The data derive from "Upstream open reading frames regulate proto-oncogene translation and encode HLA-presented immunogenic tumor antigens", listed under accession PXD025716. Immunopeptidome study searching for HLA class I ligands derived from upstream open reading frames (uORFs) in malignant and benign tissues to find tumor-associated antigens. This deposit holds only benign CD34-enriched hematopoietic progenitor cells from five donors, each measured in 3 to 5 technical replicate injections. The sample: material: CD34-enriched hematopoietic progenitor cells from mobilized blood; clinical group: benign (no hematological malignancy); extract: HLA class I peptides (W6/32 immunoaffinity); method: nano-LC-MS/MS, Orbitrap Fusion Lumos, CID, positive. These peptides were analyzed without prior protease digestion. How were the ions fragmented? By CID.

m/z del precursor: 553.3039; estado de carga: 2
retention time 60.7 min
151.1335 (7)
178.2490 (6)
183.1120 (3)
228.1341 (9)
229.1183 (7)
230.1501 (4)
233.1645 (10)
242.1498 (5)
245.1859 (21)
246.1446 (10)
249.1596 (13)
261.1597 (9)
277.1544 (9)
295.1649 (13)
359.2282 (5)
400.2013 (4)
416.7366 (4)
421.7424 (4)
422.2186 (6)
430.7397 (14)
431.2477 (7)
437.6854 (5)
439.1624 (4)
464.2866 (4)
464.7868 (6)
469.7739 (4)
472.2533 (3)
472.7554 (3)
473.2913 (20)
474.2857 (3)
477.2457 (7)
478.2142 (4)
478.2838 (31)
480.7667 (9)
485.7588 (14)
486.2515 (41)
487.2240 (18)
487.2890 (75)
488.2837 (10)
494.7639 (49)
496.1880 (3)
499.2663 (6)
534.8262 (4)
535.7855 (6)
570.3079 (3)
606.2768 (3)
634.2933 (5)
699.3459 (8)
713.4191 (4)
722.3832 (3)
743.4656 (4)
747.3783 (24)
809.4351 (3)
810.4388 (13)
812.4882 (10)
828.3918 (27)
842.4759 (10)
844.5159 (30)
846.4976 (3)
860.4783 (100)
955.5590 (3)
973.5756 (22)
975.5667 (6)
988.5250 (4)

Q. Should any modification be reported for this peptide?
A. The answer is no.

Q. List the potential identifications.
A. TRDFNLLQV
Confidence in the match: 0.98

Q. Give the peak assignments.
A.
* 246.1446 = y2
* 359.2282 = y3
* 634.2933 = b5
* 747.3783 = b6
* 988.5250 = b8
* 494.7639 = b8++
* 228.1341 = y2-H2O
* 229.1183 = y2-NH3
* 422.2186 = b7-NH3++
* 485.7588 = b8-H2O++
* 486.2515 = b8-NH3++
* 488.2837 = int(FNLL)

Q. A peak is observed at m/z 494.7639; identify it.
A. m/z: 494.7639 | Ion: b8++ | Description: the first 8 residues (TRDFNLLQ), charge 2+